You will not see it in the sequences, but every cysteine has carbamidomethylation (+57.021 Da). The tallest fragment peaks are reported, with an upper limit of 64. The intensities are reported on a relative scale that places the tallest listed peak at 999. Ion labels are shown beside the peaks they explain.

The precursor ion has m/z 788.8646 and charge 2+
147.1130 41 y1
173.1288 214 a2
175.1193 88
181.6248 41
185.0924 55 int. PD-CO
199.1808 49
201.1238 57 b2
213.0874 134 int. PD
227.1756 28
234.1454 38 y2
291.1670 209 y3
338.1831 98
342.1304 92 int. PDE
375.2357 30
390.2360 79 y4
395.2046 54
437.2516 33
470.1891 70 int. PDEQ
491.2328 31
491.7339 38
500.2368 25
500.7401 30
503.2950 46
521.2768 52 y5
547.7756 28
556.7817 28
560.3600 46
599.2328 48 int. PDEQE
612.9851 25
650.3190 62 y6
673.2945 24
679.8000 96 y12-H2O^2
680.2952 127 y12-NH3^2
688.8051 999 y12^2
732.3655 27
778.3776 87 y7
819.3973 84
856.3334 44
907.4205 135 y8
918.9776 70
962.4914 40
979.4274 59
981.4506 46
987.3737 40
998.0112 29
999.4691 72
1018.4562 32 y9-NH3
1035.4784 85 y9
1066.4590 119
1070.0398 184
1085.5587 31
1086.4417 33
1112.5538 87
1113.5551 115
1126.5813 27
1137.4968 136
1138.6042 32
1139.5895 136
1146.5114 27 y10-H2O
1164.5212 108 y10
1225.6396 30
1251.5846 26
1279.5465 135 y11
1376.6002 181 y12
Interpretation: SLPDEQEQEMVGSK
Confidence in the match: high
Theoretical neutral mass: 1575.7087 Da
Error: +3.8 ppm
Explained intensity: 59%
Apparently also in the isolation window: MVRPNQDGTLIASCSNDQTVR, 3+, precursor 788.05. Ions: y1 (175.1193), y3 (375.2357), y4 (503.2950), y6 (732.3655), y7 (819.3973), y8 (979.4274), b9 (999.4691), y9 (1066.4590), b10 (1112.5538), y10 (1137.4968), b11 (1225.6396)

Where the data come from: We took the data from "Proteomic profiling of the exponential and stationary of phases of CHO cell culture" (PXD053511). Species: Cricetulus griseus. Conditions of this sample: strain: CHO-K1GS (non-antibody producing); material: cell pellet; medium: CD FortiCHO with 4 mM L-glutamine; treatment: cycloheximide before harvest; dose: 100 µg/ml for 5 min; time: 96 h (exponential phase). Digestion was done with trypsin. Precursors were fragmented using HCD; instrument: Orbitrap Eclipse.